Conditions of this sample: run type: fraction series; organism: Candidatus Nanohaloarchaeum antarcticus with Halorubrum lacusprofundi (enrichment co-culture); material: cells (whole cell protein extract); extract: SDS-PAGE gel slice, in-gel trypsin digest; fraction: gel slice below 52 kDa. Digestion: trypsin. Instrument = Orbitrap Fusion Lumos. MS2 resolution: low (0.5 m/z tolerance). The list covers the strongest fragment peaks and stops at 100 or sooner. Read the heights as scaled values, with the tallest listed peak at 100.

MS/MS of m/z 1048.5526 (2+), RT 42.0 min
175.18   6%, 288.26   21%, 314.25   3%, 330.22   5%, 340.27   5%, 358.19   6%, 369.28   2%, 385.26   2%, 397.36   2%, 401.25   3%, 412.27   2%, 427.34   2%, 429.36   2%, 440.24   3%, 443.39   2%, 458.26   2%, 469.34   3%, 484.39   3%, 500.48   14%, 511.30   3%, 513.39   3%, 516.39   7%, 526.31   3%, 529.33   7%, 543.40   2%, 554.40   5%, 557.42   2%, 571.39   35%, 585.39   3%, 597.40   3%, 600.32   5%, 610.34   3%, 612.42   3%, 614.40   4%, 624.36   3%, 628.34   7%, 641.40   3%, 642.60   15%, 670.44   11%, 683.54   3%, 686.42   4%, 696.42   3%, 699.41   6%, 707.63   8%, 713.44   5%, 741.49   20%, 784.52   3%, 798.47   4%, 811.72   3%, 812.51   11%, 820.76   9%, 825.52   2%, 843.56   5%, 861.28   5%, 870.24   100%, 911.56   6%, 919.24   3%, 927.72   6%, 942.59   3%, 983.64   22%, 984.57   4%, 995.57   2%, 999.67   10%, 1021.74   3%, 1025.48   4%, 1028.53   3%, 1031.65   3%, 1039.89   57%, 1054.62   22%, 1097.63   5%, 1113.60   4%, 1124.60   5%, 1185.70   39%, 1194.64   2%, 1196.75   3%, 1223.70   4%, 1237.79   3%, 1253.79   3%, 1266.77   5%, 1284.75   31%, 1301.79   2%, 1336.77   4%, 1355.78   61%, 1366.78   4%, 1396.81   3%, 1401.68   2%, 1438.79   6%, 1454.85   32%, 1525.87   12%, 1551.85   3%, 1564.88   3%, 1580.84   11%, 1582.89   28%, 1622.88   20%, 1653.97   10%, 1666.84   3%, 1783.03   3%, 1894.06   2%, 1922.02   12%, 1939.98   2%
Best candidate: IAEEAGAVAVMALEAVPADIR
Reliability: 0.99
Theoretical neutral mass: 2095.0983 Da | Precursor error: -3.7 ppm | Share of listed intensity explained: 57% | Measured neutral mass: 2095.091 Da
Interpreted peaks: 175.18 -> y1 +R; 288.26 -> y2 +I; 571.39 -> y5 +PAD; 670.44 -> y6 +V; 983.64 -> y9 +LEA; 1054.62 -> y10 +A; 1185.70 -> y11 +M; 1284.75 -> y12 +V; 1355.78 -> y13 +A; 1454.85 -> y14 +V; 1582.89 -> y16 +GA; 1653.97 -> y17 +A; 1783.03 -> y18 +E; 314.25 -> b3 +IAE; 443.39 -> b4 +E; 812.51 -> b9; 911.56 -> b10 +V; 1113.60 -> b12 +MA; 1622.88 -> b17; 1922.02 -> b20 +ADI; 385.26 -> y3-H2O; 1266.77 -> y12-H2O; 1564.88 -> y16-H2O; 624.36 -> b7-H2O; 543.40 -> a6; 614.40 -> a7; 713.44 -> a8; 784.52 -> a9; 741.49 -> y7 or b8; 1525.87 -> y15 or b16; 1039.89 -> precursor-H2O++; 984.57 -> y9 M+1